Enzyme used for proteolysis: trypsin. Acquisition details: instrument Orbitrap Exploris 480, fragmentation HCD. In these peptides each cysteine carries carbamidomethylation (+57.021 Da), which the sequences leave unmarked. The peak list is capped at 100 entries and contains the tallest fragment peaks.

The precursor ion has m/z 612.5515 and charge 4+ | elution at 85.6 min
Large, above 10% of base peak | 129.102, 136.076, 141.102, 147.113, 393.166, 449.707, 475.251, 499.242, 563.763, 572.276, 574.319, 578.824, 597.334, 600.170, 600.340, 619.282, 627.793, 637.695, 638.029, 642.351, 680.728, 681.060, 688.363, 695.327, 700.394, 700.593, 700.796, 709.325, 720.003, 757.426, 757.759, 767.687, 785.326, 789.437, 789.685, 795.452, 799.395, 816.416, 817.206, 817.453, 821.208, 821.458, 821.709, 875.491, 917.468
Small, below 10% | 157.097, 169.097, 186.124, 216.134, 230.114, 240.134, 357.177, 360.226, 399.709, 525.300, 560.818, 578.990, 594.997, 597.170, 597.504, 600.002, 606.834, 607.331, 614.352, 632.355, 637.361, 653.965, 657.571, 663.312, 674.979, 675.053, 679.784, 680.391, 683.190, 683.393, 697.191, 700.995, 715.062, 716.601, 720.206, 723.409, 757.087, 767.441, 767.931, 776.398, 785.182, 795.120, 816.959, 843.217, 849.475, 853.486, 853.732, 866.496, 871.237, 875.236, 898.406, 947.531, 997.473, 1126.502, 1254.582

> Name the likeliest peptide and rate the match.
KEDGSMHIVEQYLTQNVDNVK
Certainty: 99%

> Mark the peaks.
[(129.102, "y1-H2O"), (136.076, "immonium Y"), (147.113, "y1"), (240.134, "b2-H2O"), (357.177, "int(VEQ)"), (360.226, "y3"), (393.166, "b7++"), (399.709, "y7-H2O++"), (449.707, "b8++"), (475.251, "y4"), (499.242, "b9++"), (563.763, "b10++"), (574.319, "y5"), (619.282, "b11-NH3++"), (627.793, "b11++"), (688.363, "y6"), (709.325, "b12++"), (785.326, "b7"), (799.395, "y7-NH3"), (816.416, "y7"), (898.406, "b8"), (917.468, "y8"), (997.473, "b9"), (1254.582, "b11")]